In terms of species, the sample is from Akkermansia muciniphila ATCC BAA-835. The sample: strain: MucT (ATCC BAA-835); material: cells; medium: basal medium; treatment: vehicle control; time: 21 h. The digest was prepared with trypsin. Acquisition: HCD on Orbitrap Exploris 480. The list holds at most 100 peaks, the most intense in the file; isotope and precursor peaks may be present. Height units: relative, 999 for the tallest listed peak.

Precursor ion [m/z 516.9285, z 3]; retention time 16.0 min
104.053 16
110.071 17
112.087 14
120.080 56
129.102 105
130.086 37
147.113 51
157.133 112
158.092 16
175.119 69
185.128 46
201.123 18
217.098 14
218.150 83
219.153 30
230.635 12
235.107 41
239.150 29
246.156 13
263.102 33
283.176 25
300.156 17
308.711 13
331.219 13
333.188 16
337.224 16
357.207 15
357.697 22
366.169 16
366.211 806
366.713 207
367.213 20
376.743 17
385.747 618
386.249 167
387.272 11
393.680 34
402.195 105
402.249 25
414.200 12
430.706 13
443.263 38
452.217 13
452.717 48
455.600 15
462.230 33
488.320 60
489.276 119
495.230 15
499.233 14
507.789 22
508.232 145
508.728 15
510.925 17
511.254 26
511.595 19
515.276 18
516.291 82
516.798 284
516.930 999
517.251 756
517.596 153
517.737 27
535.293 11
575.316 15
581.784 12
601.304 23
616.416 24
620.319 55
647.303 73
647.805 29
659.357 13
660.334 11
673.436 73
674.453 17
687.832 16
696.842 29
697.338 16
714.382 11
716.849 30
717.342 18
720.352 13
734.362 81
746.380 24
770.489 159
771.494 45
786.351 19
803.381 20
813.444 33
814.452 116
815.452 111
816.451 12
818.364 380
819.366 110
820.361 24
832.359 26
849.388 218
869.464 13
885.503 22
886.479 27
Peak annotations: y1 (175.12), y3 (333.19), y4 (462.23), y6²⁺ (366.21), y10²⁺ (581.78), y11²⁺ (647.30), b4 (515.28), b7 (818.36), b12²⁺ (687.83), y1-NH3 (158.09), y5-NH3 (601.30), y6-NH3 (714.38), y6-H2O²⁺ (357.21), y6-NH3²⁺ (357.70), b2-NH3 (239.15), b2-NH3²⁺ (120.08), precursor-H2O³⁺ (510.93), precursor-NH3³⁺ (511.25), precursor³⁺ (516.93), M immonium (104.05), R-NH3 immonium (112.09), y6²⁺ iso1 (366.71), y6²⁺ iso2 (367.21), y11²⁺ iso1 (647.81), b7 iso1 (819.37)
Matches:
* VRMQMGDLREASR: 99%
Chemical formula: C61H109N23O20S2; Precursor mass error: -1.5 ppm; Share of listed intensity explained: 39%; From protein: Uncharacterized protein (Amuc_1717, B2UMH9); Protein's organism: Akkermansia muciniphila; Residues whose order the peaks leave open: V1-R2, M5-D7, L8-R9, A11-S12